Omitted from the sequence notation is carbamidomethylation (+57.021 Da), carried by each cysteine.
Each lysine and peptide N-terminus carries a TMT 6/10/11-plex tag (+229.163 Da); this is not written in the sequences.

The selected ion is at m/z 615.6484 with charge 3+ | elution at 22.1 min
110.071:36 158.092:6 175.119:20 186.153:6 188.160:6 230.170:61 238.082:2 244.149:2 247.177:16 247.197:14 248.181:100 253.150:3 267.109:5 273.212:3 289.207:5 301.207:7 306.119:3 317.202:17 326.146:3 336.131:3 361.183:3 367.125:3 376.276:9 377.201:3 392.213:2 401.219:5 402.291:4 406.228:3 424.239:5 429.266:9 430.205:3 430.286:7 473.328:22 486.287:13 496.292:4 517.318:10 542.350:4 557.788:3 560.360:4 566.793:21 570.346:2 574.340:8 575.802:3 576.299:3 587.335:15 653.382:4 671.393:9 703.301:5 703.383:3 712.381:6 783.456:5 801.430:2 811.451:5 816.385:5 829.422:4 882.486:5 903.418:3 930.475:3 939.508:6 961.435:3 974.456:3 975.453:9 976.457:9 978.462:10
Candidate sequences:
1. AQGEPVAGHES(ph)PK (confidence 0.99)
Modifications: phosphorylation on S11 | Calculated monoisotopic mass: 1843.9235 Da | Precursor error: -0.1 ppm | Matched intensity: 34% | Species: Homo sapiens | Measured neutral mass: 1843.923 Da
Explained peaks:
110.071 imm(H)
230.170 tag ion
273.212 a1
301.207 b1
376.276 y1
429.266 b2
473.328 y2
486.287 b3
542.350 y3-H3PO4
671.393 y4-H3PO4
712.381 b5
783.456 a6
811.451 b6
882.486 b7
939.508 b8

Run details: organism=Homo sapiens. Experimental condition: strain: SGBS; material: preadipocyte cells; extract: TiO2-enriched phosphopeptides; multiplexed conditions: control and GPR146 knockdown, 3 replicates each. The protein sample was treated with trypsin for digestion. The spectra come from Orbitrap Fusion Lumos, and fragmentation was by HCD.